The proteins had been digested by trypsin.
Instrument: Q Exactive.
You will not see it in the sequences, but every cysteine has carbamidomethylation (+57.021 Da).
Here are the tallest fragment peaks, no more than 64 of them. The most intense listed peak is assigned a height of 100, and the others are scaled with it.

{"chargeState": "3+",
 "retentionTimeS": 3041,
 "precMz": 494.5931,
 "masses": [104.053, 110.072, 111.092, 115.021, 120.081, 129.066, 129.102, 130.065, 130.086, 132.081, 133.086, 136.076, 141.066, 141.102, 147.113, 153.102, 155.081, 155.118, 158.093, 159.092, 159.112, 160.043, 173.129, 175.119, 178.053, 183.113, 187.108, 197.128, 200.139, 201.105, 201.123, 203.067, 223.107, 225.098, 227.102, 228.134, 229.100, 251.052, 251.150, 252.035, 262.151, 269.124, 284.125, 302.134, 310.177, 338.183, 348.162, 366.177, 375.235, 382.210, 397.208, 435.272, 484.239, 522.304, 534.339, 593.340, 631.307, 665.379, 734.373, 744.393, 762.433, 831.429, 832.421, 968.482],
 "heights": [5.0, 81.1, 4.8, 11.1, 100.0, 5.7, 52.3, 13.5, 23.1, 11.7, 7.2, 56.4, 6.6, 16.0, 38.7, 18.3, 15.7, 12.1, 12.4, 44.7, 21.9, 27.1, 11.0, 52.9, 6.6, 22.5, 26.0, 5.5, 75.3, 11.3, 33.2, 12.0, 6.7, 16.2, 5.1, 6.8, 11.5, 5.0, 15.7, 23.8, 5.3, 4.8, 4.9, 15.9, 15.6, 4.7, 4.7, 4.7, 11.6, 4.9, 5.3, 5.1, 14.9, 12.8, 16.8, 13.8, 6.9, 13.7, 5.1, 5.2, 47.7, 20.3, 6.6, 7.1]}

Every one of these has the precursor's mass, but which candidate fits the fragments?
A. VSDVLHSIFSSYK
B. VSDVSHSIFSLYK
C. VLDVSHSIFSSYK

A.

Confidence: high, 99%
Explained peaks: 110.072: imm(H), 120.081: imm(F), 129.102: y1-H2O, 130.086: y1-NH3, 136.076: imm(Y), 147.113: y1, 159.112: a2, 187.108: b2, 284.125: b3-H2O, 302.134: b3, 310.177: y2, 338.183: int LHS, 397.208: y3, 484.239: y4, 631.307: y5, 744.393: y6, 831.429: y7, 968.482: y8